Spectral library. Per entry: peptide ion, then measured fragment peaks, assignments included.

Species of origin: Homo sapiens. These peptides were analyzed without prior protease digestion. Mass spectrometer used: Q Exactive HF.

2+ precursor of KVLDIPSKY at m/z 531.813
1063.649 | 3
934.521 | 4 "y(8)"
835.459 | 8 "y(7)"
751.380 | 3
607.345 | 8 "y(5)"
569.368 | 11 "b(5)"
541.373 | 3 "a(5)"
494.261 | 26 "y(4)"
456.282 | 4 "b(4)"
439.257 | 3 "b(4)-NH3"
431.260 | 7
313.187 | 18 "internal PSK"
310.176 | 7 "y(2)"
295.177 | 3 "internal PSK-H2O"
211.144 | 3 "b(2)-NH3"
209.075 | 4
201.208 | 4
197.165 | 4
185.093 | 3
183.150 | 8
182.081 | 5 "y(1)"
165.055 | 3
136.076 | 10 "Imm-Y"
133.086 | 3
132.102 | 4
130.821 | 4
130.807 | 7
130.797 | 3
129.103 | 100
120.081 | 5
110.072 | 10
100.113 | 3
89.060 | 4
88.076 | 3
86.097 | 24 "Imm-L/I"
84.081 | 63 "Imm-K-NH3"
84.045 | 4
83.722 | 7
83.711 | 5
74.097 | 3
Est. probability: 99%